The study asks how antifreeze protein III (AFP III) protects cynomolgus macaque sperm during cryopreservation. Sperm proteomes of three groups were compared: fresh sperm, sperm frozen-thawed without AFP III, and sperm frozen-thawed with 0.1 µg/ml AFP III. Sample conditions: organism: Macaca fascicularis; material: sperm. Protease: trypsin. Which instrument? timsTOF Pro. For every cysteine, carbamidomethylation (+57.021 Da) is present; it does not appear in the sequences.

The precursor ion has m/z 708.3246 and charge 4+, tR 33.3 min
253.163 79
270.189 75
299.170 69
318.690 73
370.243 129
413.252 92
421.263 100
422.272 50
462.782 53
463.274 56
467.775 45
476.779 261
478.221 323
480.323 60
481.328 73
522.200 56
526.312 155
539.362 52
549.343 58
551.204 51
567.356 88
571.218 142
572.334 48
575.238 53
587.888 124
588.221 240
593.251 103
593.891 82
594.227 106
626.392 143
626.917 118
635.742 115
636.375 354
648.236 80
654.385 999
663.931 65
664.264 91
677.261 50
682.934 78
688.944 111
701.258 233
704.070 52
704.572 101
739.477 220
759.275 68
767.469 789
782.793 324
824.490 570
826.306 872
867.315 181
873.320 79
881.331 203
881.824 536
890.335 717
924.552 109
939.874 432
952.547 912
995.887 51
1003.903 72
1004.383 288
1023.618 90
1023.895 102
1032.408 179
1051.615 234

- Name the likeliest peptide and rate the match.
  IRPISSIGQVQSYMEHHCNN(deam)STDR
Probability: 85%
Also possible: IRPISSIGQVQSYMEHHCN(deam)NSTDR (15%)
The peaks do not settle the modification site.

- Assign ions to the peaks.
  253.163 -> b2-NH3; 270.189 -> b2; 299.170 -> internal IGQ; 318.690 -> b6-H2O(2+); 467.775 -> b9-H2O(2+); 476.779 -> b9(2+); 478.221 -> y4; 480.323 -> b4; 522.200 -> y12(3+); 526.312 -> b10(2+); 539.362 -> a5; 549.343 -> b5-H2O; 551.204 -> y13(3+); 567.356 -> b5; 571.218 -> y9(2+); 575.238 -> y5-H2O; 593.251 -> y5; 593.891 -> y14(3+); 594.227 -> y14(3+) 13C; 626.392 -> a6; 626.917 -> y15(3+); 635.742 -> y10(2+); 636.375 -> b6-H2O; 654.385 -> b6; 701.258 -> y11(2+); 704.070 -> parent-NH3(4+); 739.477 -> a7; 767.469 -> b7; 782.793 -> y12(2+); 824.490 -> b8; 826.306 -> y13(2+); 867.315 -> y7; 881.331 -> y14-H2O(2+); 881.824 -> y14-NH3(2+); 890.335 -> y14(2+); 924.552 -> a9; 939.874 -> y15(2+); 952.547 -> b9; 1003.903 -> y16(2+); 1004.383 -> y8; 1023.618 -> a10; 1023.895 -> y17-NH3(2+); 1032.408 -> y17(2+); 1051.615 -> b10